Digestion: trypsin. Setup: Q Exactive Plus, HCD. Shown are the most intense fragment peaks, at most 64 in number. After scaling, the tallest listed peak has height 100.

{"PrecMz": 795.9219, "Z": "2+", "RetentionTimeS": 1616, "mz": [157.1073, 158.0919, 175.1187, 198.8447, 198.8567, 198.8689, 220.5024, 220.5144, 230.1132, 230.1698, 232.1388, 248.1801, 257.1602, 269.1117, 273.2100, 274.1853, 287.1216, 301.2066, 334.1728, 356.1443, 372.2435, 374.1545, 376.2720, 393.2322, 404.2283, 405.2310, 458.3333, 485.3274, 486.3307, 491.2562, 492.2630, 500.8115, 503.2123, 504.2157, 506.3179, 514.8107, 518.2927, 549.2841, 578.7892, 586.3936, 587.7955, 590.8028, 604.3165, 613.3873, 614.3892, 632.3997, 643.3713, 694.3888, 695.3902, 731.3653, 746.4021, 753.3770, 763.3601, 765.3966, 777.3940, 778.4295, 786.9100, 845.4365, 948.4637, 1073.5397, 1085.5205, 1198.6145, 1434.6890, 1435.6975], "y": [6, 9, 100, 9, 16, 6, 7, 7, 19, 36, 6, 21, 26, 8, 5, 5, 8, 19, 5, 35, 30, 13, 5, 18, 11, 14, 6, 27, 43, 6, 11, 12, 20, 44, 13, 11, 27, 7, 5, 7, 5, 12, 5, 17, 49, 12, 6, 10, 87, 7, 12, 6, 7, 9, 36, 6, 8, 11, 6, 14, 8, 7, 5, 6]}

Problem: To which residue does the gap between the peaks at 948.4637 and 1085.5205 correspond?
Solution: A gap of 137.0568 fits histidine (H), residue mass 137.0589.

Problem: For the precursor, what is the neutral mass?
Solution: By the relation M = (m/z − 1.00728) × 2, M is 1589.829 Da.

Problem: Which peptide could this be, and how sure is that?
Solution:
#1 (+229.16)-YLHSDIDTLER (high)

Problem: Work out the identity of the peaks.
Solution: 157.1073: y1-H2O, 158.0919: y1-NH3, 175.1187: y1, 230.1698: intact tag, 393.2322: b1, 506.3179: b2, 518.2927: y4, 578.7892: b8-H2O++, 587.7955: b8++, 590.8028: y10-H2O++, 643.3713: b3, 746.4021: y6, 786.9100: precursor-H2O++, 845.4365: b5, 948.4637: y8, 1073.5397: b7, 1085.5205: y9, 1198.6145: y10

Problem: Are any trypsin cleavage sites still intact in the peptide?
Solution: Zero.

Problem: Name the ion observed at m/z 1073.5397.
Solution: m/z 1073.5397 is labelled b7, which refers to the first 7 residues (YLHSDID), charge 1+.

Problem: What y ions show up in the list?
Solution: y1, y4, y6, y8, y9 and y10.

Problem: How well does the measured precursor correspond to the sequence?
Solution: By calculation the m/z is 795.9199, which means an error of +2.5 ppm.